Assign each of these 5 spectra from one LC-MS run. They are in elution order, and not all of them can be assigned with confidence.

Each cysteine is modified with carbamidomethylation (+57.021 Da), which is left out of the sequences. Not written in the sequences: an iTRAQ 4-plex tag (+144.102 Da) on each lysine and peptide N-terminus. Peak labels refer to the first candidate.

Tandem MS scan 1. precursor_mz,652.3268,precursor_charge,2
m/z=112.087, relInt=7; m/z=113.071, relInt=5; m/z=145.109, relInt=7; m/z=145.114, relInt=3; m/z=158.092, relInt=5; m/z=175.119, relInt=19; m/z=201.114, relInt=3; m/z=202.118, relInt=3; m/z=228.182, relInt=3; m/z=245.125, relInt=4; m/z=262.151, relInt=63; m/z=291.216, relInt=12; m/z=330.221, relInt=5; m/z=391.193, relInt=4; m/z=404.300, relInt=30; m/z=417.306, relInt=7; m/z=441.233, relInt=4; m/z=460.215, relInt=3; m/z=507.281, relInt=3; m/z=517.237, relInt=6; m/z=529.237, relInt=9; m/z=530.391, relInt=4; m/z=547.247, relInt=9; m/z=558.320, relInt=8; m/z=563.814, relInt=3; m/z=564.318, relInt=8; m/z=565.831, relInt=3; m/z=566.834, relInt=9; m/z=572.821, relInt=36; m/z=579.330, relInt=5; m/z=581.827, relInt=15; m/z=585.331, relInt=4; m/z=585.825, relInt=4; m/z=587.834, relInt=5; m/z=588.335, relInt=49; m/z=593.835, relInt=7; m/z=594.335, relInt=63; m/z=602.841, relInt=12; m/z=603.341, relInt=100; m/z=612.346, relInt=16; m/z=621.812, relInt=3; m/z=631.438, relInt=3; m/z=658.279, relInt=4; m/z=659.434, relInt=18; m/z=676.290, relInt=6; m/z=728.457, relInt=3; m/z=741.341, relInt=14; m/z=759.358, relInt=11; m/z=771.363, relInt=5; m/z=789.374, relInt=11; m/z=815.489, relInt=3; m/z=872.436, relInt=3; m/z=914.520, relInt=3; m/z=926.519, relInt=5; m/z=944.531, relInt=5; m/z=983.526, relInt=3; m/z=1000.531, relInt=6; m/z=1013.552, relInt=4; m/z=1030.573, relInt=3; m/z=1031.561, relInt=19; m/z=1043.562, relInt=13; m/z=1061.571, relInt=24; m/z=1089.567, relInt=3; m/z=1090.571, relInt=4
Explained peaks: 175.119 (y1 +R), 262.151 (y2 +S), 391.193 (y3 +E), 417.306 (b1 +K), 530.391 (b2 +L), 659.434 (b3 +E), 158.092 (y1-17), 245.125 (y2-17), 460.215 (y4-98), 547.247 (y5-98), 676.290 (y6-98), 789.374 (y7-98), 728.457 (b4-18), 815.489 (b5-98), 944.531 (b6-98), 1031.561 (b7-98), 631.438 (a3), 603.341 (precursor-98^2+), 112.087 (Imm-R-17), 145.109 (intact tag)
Potential peptides: {"KLESS(ph)ESR": "75%", "KLES(ph)SESR": "25%"}
Localization is not certain.

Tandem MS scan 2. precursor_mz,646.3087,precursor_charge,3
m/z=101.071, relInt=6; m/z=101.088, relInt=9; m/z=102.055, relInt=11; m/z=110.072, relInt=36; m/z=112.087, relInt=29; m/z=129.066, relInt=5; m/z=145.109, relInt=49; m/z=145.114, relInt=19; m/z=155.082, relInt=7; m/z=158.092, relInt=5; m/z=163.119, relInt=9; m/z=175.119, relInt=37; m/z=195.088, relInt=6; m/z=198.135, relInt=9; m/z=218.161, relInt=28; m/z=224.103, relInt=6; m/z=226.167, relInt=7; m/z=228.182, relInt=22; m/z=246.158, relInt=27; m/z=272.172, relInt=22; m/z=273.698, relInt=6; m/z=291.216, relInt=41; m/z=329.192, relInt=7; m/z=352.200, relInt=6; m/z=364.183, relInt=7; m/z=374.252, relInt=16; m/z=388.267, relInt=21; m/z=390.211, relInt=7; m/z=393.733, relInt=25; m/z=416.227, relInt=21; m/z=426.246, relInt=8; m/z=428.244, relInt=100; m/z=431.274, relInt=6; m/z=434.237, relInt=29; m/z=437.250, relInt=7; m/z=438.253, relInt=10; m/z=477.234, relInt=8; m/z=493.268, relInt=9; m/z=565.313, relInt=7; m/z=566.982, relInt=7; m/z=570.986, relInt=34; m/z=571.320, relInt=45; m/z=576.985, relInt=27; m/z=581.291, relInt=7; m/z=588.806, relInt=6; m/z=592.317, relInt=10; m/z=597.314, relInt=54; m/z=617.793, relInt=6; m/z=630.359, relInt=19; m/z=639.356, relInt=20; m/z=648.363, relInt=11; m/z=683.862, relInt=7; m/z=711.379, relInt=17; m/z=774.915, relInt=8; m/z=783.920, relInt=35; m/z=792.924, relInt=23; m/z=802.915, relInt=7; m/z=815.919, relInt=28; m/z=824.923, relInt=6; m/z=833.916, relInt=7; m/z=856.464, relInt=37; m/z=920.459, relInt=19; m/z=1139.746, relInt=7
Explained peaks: 291.216 (y1 +K), 438.253 (y2 +M(ox)), 246.158 (b1 +T), 434.237 (b3 +ST), 630.359 (b5 +PV), 393.733 (b6^2+ +R), 477.234 (b7^2+ +S(ph)), 374.252 (y2-64), 920.459 (y8-64), 416.227 (b3-18), 428.244 (b7-98^2+), 218.161 (a1), 112.087 (Imm-R-17), 145.109 (intact tag)
Potential peptides: {"TSTPVRS(ph)PGGSTM(ox)M(ox)K": "85%", "TSTPVRSPGGS(ph)TM(ox)M(ox)K": "5%"}
Localization is not certain.
Precursor error: +0.2 ppm | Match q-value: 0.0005 | Order taken from the database: S2-T3, P4-V5, P8-M13

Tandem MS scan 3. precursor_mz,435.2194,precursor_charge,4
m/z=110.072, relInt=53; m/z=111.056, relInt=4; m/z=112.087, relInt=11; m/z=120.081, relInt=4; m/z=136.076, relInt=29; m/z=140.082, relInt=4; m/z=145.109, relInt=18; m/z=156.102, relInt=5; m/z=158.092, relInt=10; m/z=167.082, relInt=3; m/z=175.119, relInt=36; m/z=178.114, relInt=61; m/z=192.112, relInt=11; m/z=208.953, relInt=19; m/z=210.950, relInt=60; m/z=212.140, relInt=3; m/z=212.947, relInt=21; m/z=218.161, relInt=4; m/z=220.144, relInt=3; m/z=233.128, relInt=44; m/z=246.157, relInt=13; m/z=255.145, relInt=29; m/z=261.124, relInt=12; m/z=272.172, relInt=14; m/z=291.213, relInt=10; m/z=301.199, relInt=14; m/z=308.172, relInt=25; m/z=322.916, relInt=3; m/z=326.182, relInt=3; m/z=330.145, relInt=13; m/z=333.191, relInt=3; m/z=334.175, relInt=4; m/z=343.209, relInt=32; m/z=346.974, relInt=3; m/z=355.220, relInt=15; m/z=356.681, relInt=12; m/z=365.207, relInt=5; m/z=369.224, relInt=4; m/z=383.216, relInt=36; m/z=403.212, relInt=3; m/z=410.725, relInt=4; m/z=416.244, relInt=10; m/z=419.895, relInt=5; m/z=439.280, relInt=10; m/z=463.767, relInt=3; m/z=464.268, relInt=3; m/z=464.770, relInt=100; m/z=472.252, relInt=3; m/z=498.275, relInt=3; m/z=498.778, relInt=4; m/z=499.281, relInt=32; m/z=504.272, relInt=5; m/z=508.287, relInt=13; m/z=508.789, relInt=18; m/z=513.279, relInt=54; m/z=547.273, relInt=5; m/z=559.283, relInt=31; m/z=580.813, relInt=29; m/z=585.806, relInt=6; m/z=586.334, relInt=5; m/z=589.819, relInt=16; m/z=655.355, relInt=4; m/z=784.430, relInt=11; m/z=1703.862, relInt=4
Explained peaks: 175.119 (y1 +R), 272.172 (y2 +P), 343.209 (y3 +A), 472.252 (y4 +E), 559.283 (y5 +S), 416.244 (y6^2+ +K), 464.770 (y7^2+ +P), 246.157 (b1 +T), 383.216 (b2 +H), 192.112 (b2^2+), 158.092 (y1-17), 255.145 (y2-17), 326.182 (y3-17), 499.281 (y8-98^2+), 580.813 (y9-98^2+), 365.207 (b2-18), 356.681 (b5-98^2+), 218.161 (a1), 355.220 (a2), 410.725 (precursor-98^4+), 233.128 (int PY-28), 261.124 (int PY), 586.334 (int PKSE), 110.072 (Imm-H), 112.087 (Imm-R-17), 136.076 (Imm-Y), 145.109 (intact tag)
Potential peptides: {"THPYS(ph)PKSEAPR": "99%"}
Precursor error: -0.3 ppm | Order taken from the database: P3-S5

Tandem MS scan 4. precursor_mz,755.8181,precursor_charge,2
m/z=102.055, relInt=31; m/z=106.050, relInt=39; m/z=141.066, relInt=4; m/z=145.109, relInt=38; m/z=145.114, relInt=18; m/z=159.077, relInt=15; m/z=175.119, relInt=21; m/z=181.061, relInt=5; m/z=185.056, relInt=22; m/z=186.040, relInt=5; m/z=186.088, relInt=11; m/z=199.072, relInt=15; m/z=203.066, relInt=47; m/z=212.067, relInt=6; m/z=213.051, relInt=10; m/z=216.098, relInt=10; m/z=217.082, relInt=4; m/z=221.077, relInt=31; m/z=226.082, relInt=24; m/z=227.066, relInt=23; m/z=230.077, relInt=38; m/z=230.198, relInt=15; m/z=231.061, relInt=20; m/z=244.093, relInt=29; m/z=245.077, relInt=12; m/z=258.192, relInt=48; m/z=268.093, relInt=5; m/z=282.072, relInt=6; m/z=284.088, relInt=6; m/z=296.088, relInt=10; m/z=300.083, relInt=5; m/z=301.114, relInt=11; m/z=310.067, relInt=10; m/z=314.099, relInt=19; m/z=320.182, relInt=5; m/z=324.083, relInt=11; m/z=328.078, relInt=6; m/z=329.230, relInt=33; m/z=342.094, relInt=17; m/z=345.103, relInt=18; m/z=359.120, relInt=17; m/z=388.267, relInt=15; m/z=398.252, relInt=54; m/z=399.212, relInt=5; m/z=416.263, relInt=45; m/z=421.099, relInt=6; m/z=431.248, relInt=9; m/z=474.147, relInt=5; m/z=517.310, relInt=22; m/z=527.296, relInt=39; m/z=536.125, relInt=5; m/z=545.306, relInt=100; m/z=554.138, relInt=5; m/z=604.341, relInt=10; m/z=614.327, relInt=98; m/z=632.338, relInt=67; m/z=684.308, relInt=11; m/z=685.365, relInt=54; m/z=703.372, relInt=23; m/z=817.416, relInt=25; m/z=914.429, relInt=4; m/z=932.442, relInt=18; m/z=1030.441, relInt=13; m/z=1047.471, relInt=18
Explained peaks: 106.050 (y1 +S), 221.077 (y2 +D), 258.192 (b1 +L), 329.230 (b2 +A), 416.263 (b3 +S), 545.306 (b4 +E), 632.338 (b5 +S), 703.372 (b6 +A), 817.416 (b7 +N), 932.442 (b8 +D), 1047.471 (b9 +D), 203.066 (y2-18), 398.252 (b3-18), 527.296 (b4-18), 614.327 (b5-18), 685.365 (b6-18), 914.429 (b8-18), 1030.441 (b9-17), 230.198 (a1), 388.267 (a3), 517.310 (a4), 604.341 (a5), 141.066 (int AS-18), 159.077 (int AS), 186.088 (int AN), 199.072 (int SE-18), 216.098 (int NE-28), 217.082 (int SE), 226.082 (int NE-18), 227.066 (int ED-18), 230.077 (int ND), 231.061 (int DD), 244.093 (int NE), 245.077 (int ED), 301.114 (int AND), 345.103 (int NDD), 359.120 (int DNE), 474.147 (int DDNE), 102.055 (Imm-E), 145.109 (intact tag)
Potential peptides: {"LASESANDDNEDS": "99%"}
Precursor error: +1.8 ppm | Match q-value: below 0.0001 | Order taken from the database: N10-E11

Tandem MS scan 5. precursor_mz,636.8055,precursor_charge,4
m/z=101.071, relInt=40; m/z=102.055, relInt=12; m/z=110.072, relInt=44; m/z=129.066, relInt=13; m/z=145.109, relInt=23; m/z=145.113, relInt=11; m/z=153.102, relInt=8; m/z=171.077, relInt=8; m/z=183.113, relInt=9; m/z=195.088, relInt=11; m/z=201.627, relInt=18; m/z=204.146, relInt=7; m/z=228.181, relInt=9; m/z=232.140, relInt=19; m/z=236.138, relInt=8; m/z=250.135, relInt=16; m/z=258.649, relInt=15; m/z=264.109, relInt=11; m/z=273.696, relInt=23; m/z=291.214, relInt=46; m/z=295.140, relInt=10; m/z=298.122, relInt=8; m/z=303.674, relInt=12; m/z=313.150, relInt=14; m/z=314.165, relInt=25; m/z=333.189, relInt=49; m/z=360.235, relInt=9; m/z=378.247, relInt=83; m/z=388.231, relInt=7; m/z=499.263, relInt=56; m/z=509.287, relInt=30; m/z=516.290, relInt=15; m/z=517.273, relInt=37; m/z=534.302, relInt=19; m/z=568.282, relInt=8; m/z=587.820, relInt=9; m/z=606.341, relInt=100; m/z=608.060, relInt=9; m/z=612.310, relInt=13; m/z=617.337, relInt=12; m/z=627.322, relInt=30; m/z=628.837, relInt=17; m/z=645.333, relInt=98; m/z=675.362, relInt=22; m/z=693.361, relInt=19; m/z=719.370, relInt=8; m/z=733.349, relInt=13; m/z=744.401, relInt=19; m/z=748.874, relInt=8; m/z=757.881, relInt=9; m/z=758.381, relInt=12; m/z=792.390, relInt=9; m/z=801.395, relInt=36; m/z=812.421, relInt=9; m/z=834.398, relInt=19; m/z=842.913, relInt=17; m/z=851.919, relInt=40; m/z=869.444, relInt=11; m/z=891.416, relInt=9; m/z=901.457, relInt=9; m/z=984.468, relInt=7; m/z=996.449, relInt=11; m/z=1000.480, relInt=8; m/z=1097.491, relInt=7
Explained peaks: 291.214 (y1 +K), 378.247 (y2 +S), 509.287 (y3 +M), 606.341 (y4 +P), 303.674 (y4^2+), 232.140 (b1 +S), 333.189 (b2 +T), 517.273 (b4 +PS), 645.333 (b5 +Q), 744.401 (b6 +V), 360.235 (y2-18), 675.362 (y5-98), 812.421 (y6-98), 869.444 (y7-98), 984.468 (y8-98), 628.837 (y9-98^2+), 693.361 (y10-98^2+), 757.881 (y11-98^2+), 801.395 (y12-98^2+), 851.919 (y13-98^2+), 901.457 (y14-98^2+), 499.263 (b4-18), 627.322 (b5-18), 204.146 (a1), 617.337 (a5), 612.310 (precursor-98^4+), 195.088 (int GH), 295.140 (int PSQ-18), 313.150 (int PSQ), 388.231 (int KD), 101.071 (Imm-Q), 102.055 (Imm-E), 110.072 (Imm-H), 145.109 (intact tag), 758.381 (y11-98^2+ iso1)
Potential peptides: {"STPSQVTSEEKDGHS(ph)PMSK": "99%"}
Precursor error: -0.4 ppm | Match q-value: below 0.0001 | Order taken from the database: P3-S4, T7-S15

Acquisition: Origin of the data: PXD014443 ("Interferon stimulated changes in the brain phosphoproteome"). Sample organism: Mus musculus. Conditions of this sample: material: primary astrocytes; extract: singly phosphorylated peptides; fraction: 2. Proteolysis: trypsin. For these measurements the instrument was Q Exactive.